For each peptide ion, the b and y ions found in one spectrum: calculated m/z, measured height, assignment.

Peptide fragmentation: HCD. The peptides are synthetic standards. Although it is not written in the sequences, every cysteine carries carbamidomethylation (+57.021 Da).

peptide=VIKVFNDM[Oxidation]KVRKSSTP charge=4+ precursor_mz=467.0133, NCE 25
116.0706; 0.970 = y1
213.1598; 0.160 = b2
217.1183; 0.010 = y2
341.2547; 0.030 = b3
350.5306; 0.050 = y9 3+
440.3231; 0.040 = b4
451.7745; 0.040 = y8 2+
475.9100; 0.020 = y12 3+
508.9328; 0.060 = y13 3+
519.2773; 0.020 = y5
525.2922; 0.060 = y9 2+
546.2995; 0.110 = b9 2+
550.3116; 0.020 = b14 3+
551.6312; 1.000 = y14 3+
582.8057; 0.050 = y10 2+
583.9942; 0.870 = b15 3+
589.3258; 0.630 = y15 3+
639.8271; 0.050 = y11 2+
673.8843; 0.020 = b11 2+
713.3614; 0.070 = y12 2+
737.9318; 0.030 = b12 2+
762.8956; 0.130 = y13 2+
816.4614; 0.030 = b7
826.9431; 0.030 = y14 2+

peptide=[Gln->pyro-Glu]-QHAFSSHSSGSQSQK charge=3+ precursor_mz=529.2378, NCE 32
147.1128; 0.230 = y1
249.0982; 1.000 = b2
275.1714; 0.070 = y2
320.1353; 0.510 = b3
321.1375; 0.060 = b6 2+
362.2034; 0.090 = y3
389.6670; 0.190 = b7 2+
433.1830; 0.140 = b8 2+
467.2037; 0.200 = b4
473.2229; 0.180 = y9 2+
548.7258; 0.060 = b11 2+
560.2549; 0.280 = y11 2+
612.7551; 0.080 = b12 2+
633.7891; 0.370 = y12 2+
656.2711; 0.060 = b13 2+
669.3077; 0.460 = y13 2+
721.3475; 0.250 = y7
808.3795; 0.490 = y8

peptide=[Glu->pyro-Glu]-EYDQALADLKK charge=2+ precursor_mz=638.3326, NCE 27
147.1128; 0.230 = y1
275.1026; 0.170 = b2
275.2078; 0.190 = y2
388.2918; 0.300 = y3
390.1296; 0.360 = b3
443.7715; 0.270 = y8 2+
501.2849; 0.270 = y9 2+
503.3188; 0.340 = y4
518.1882; 0.710 = b4
574.3559; 0.890 = y5
582.8166; 0.020 = y10 2+
589.2253; 1.000 = b5
687.4399; 0.820 = y6
702.3093; 0.260 = b6
758.4771; 0.720 = y7
773.3464; 0.080 = b7
886.5356; 0.080 = y8
888.3734; 0.040 = b8
1001.5626; 0.040 = y9

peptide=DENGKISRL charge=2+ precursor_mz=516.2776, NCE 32
132.1019; 0.010 = y1
245.0768; 0.410 = b2
288.2030; 0.060 = y2
308.7107; 0.050 = y5 2+
337.2214; 0.120 = y6 2+
359.1198; 0.080 = b3
375.2350; 0.570 = y3
394.2429; 0.530 = y7 2+
416.1412; 0.070 = b4
450.7303; 0.130 = b8 2+
458.7642; 0.210 = y8 2+
488.3191; 1.000 = y4
544.2361; 0.020 = b5
616.4141; 0.250 = y5
657.3203; 0.050 = b6
673.4355; 0.660 = y6
744.3522; 0.010 = b7
787.4785; 0.500 = y7